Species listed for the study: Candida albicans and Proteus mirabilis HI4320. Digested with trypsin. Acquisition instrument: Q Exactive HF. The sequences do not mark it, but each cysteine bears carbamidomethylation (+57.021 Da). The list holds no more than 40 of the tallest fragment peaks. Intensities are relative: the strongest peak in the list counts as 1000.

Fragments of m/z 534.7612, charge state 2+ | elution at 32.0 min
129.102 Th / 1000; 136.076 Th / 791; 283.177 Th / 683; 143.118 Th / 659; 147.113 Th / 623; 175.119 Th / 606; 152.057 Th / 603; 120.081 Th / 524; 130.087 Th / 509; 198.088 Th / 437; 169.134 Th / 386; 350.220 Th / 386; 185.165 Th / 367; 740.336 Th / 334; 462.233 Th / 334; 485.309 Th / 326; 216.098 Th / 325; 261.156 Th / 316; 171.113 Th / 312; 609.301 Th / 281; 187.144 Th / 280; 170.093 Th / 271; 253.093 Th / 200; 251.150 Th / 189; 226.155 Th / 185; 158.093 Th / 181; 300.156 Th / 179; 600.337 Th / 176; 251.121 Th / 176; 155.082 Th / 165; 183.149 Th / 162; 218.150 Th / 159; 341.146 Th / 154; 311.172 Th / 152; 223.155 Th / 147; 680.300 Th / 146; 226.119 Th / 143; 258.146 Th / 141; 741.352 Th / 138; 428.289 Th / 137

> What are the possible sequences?
GGTIMFSNNK
Confidence: confident
Runners-up: none in contention

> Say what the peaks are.
147.11: y1
261.16: y2
462.23: y4
609.30: y5
740.34: y6
216.10: b3
129.10: y1-H2O
130.09: y1-NH3
198.09: b3-H2O
311.17: b4-H2O
120.08: imm F

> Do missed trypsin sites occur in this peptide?
None present.

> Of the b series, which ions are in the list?
b3.

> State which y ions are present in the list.
y1, y2, y4, y5 and y6.